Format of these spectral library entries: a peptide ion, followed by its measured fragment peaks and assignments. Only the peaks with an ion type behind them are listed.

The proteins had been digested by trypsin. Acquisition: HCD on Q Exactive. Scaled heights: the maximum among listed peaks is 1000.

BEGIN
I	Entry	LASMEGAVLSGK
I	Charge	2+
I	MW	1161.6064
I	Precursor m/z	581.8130
84.045 Th / 83 "Imm-E-H2O"
84.081 Th / 206 "Imm-K-NH3"
86.097 Th / 1000 "Imm-L/I"
101.071 Th / 57 "internal GA-CO"
102.055 Th / 81 "Imm-E"
104.053 Th / 55 "Imm-M"
129.066 Th / 34 "internal GA"
129.102 Th / 340 "y1-H2O"
130.086 Th / 67 "y1-NH3"
143.118 Th / 54 "internal AV-CO"
147.113 Th / 98 "y1"
157.134 Th / 272 "a2"
159.077 Th / 39 "internal AS"
171.113 Th / 49 "internal AV"
185.128 Th / 275 "b2"
187.108 Th / 59 "y2-NH3"
191.085 Th / 86 "internal SM-CO"
201.124 Th / 78 "internal LS"
204.135 Th / 49 "y2"
219.080 Th / 48 "internal SM"
228.133 Th / 35 "internal GAV"
244.165 Th / 33 "a3"
254.150 Th / 72 "b3-H2O"
272.159 Th / 92 "b3"
291.167 Th / 107 "y3"
404.251 Th / 91 "y4"
503.320 Th / 40 "y5"
631.378 Th / 148 "y7"
760.421 Th / 151 "y8"
891.459 Th / 54 "y9"
978.493 Th / 171 "y10"
1049.530 Th / 49 "y11"
END
Confidence in the match: confident, 99%

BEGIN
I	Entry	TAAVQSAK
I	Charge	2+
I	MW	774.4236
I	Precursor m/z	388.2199
72.081 Th / 1000 "Imm-V"
74.061 Th / 144 "a1"
84.045 Th / 37 "Imm-Q-NH3"
84.081 Th / 220 "Imm-K-NH3"
101.071 Th / 100 "Imm-Q"
129.102 Th / 228 "y1-H2O"
130.086 Th / 43 "y1-NH3"
145.097 Th / 468 "a2"
147.113 Th / 259 "y1"
173.092 Th / 398 "b2"
201.123 Th / 46 "y2-NH3"
218.150 Th / 37 "y2"
226.118 Th / 196 "b3-H2O"
302.177 Th / 32 "y6 2+"
305.181 Th / 135 "y3"
532.309 Th / 621 "y5"
603.347 Th / 401 "y6"
674.378 Th / 44 "y7"
END
Confidence in the match: confident, 99%